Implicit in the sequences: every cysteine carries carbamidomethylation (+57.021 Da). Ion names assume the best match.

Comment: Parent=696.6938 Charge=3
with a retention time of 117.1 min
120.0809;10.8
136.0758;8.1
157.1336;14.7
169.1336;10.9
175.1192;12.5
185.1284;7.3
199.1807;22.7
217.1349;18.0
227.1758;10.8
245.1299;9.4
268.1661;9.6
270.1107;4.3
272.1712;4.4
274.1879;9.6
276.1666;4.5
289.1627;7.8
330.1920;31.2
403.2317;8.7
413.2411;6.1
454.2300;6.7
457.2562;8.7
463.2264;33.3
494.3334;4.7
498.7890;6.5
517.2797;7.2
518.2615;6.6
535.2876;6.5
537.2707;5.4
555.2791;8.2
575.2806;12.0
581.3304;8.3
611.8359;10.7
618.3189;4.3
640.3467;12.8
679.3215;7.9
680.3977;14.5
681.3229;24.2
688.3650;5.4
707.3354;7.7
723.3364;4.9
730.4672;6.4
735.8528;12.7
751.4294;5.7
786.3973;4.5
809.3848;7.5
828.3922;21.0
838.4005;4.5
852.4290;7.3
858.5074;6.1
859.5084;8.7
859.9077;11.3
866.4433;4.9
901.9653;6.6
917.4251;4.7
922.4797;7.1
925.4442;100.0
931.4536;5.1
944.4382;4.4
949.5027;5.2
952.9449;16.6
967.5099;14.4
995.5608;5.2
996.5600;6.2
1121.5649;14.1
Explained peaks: y1 = 175.12, y2 = 274.19, y3 = 403.23, y4 = 518.26, y5 = 681.32, y6 = 828.39, y7 = 925.44, y7^2 = 463.23, y9 = 1121.56, y17^2 = 931.45, b2 = 227.18, b4 = 413.24, b6 = 581.33, b7 = 680.40, b8 = 751.43, b10 = 967.51, b10-H2O = 949.50, a2 = 199.18, internal IA-CO = 157.13, internal IA = 185.13, internal PF-CO = 217.13, internal PF = 245.13, internal PAV = 268.17, internal PAVATD = 555.28, immonium F = 120.08, immonium Y = 136.08
Top candidate: LIADPAVATDPVPFYDEVR
Conf.: confident
Also possible: n/a
Formula: C96H146N22O30
Explained intensity: 58%
Bond coverage: 13 of 18
Source protein: Putative cytochrome P450 140 (cyp140, P9WPL9)
Location: 31-49
Organism: Mycobacterium tuberculosis
Order not fixed by the main ion series: A3-D4, P5-A6, T9-D10, P11-V12

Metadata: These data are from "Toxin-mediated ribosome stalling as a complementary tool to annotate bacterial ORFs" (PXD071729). Sample origin: Mycobacterium tuberculosis H37Rv. Proteins were subjected to digestion with trypsin. Instrument of acquisition: Orbitrap Eclipse.